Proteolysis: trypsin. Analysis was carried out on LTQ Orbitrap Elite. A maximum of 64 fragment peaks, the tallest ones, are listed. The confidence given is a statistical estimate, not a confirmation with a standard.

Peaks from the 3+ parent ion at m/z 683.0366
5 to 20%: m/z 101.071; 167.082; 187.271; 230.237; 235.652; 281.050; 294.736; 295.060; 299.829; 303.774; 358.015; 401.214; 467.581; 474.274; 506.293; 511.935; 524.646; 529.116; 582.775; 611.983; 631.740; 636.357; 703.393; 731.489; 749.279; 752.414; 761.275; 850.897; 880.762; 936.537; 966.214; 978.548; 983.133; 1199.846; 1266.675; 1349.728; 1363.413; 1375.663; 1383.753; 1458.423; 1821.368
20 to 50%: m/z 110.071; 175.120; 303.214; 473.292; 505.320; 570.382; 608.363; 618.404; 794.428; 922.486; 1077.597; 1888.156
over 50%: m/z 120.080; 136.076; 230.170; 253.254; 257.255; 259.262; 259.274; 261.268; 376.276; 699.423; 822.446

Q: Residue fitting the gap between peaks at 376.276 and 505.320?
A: The spacing of 129.044 matches glutamate (E), whose residue mass is 129.043.

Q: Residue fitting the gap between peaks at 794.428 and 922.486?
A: Subtraction gives 128.058, which matches the residue mass of glutamine (Q) (128.059).

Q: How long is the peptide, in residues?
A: 13 residues.

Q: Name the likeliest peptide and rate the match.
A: DK[TMT6plex]YSAQFC[Carbamidomethyl]SLLEK[TMT6plex]
Match confidence: 99%

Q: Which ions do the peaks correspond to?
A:
230.170 → tag ion
120.080 → imm F
376.276 → y(1)
136.076 → imm Y
618.404 → y(3)
505.320 → y(2)
473.292 → b(2)
608.363 → a(3)
794.428 → b(5)
922.486 → b(6)
101.071 → imm Q
978.548 → y(6)
731.489 → y(4)
636.357 → b(3)

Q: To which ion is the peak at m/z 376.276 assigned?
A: The m/z 376.276 peak is y(1), meaning the last residue (K), charge 1+.

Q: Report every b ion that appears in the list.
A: b2, b3, b5 and b6.